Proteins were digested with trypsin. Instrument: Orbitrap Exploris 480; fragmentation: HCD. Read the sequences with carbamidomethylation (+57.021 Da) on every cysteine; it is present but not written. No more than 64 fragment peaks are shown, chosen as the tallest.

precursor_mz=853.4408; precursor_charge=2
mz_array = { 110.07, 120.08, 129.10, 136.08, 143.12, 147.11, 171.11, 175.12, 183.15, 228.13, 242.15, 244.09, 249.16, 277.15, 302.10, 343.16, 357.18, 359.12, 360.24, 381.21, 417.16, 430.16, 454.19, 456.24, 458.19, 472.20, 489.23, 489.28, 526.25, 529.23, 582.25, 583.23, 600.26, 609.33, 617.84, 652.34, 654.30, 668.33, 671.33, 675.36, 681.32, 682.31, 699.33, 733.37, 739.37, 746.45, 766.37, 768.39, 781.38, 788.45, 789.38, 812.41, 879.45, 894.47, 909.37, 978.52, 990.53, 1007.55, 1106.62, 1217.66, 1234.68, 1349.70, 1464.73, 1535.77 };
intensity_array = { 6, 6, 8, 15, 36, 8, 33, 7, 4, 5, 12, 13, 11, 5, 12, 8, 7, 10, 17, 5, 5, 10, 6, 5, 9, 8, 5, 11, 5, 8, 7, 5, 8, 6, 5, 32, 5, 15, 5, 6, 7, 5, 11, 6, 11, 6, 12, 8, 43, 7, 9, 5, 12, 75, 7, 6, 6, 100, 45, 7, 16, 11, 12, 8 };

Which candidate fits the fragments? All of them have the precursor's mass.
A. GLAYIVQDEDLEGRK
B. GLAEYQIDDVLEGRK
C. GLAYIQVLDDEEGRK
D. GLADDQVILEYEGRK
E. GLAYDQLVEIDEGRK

Answer: D

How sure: almost certain
Peak annotations:
m/z 129.10: y1-H2O
m/z 136.08: imm(Y)
m/z 143.12: a2
m/z 147.11: y1
m/z 171.11: b2
m/z 228.13: QV internal
m/z 242.15: b3
m/z 244.09: DQ internal
m/z 302.10: ADD internal
m/z 343.16: DQV internal
m/z 357.18: b4
m/z 359.12: DDQ internal
m/z 360.24: y3
m/z 430.16: ADDQ internal
m/z 454.19: b5-H2O
m/z 456.24: DQVI internal
m/z 458.19: DDQV internal
m/z 472.20: b5
m/z 489.28: y4
m/z 582.25: b6-H2O
m/z 583.23: b6-NH3
m/z 600.26: b6
m/z 609.33: y10-NH3++
m/z 617.84: y10++
m/z 652.34: y5
m/z 671.33: a7
m/z 675.36: y11++
m/z 681.32: b7-H2O
m/z 682.31: b7-NH3
m/z 699.33: b7
m/z 768.39: y13++
m/z 781.38: y6
m/z 812.41: b8
m/z 894.47: y7
m/z 1007.55: y8
m/z 1106.62: y9
m/z 1217.66: y10-NH3
m/z 1234.68: y10
m/z 1349.70: y11
m/z 1464.73: y12
m/z 1535.77: y13